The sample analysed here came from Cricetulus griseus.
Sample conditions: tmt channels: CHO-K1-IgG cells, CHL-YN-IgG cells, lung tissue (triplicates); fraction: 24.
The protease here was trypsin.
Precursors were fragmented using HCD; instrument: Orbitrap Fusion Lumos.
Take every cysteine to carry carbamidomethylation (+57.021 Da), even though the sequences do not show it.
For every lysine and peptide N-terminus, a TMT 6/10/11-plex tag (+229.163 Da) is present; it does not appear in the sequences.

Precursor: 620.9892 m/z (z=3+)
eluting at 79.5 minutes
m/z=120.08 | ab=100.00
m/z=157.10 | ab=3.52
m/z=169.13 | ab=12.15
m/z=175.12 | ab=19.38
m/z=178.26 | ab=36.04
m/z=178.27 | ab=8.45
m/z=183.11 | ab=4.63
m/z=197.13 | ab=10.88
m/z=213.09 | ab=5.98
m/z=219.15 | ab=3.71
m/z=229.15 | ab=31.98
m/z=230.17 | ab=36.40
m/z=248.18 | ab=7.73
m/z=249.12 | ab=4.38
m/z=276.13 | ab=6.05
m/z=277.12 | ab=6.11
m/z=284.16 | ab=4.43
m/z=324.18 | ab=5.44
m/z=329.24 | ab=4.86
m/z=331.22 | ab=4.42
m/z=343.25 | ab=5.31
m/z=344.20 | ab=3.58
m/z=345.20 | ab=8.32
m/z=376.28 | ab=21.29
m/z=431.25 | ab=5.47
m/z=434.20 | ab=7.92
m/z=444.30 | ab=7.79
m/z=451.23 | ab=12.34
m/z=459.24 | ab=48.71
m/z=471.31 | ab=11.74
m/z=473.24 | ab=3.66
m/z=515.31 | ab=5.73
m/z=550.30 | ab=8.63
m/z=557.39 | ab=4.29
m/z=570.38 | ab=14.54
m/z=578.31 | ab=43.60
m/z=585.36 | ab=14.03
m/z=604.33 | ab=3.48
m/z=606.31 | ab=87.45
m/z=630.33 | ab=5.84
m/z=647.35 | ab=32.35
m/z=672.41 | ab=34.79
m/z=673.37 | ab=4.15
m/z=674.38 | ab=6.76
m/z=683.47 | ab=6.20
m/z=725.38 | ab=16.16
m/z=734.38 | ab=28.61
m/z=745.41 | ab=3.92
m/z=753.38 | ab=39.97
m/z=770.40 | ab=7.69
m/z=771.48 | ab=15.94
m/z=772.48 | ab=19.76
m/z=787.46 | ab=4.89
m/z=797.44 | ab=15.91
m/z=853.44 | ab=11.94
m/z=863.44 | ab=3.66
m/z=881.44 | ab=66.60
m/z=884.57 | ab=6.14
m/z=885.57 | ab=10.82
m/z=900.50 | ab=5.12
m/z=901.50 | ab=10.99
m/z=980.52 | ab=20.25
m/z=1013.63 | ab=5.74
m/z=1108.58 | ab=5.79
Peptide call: DNFFQVFSPVFER
Posterior probability: 0.99
PTMs: only the fixed ones | Chemical formula: C86[13C]4H126N19[15N]O23 | Monoisotopic mass: 1859.9409 Da | Explained intensity: 63% | Bond coverage: 10 of 12 | Observed mass: 1859.946 Da | Residues whose order the peaks leave open: V6-F7, F11-E12
Peaks accounted for: imm(F) at 120.08, int. PV-CO at 169.13, y1 at 175.12, int. PV at 197.13, cleaved tag at 230.17, int. FE-CO at 249.12, int. FQ at 276.13, int. FE at 277.12, int. SPV at 284.16, y5++ at 324.18, int. PVF at 344.20, b1 at 345.20, a2 at 431.25, y3-NH3 at 434.20, y3 at 451.23, b2 at 459.24, int. PVFE at 473.24, y4 at 550.30, a3 at 578.31, b3 at 606.31, y5-NH3 at 630.33, y5 at 647.35, a4 at 725.38, y6 at 734.38, b4 at 753.38, a5 at 853.44, b5 at 881.44, y9 at 1108.58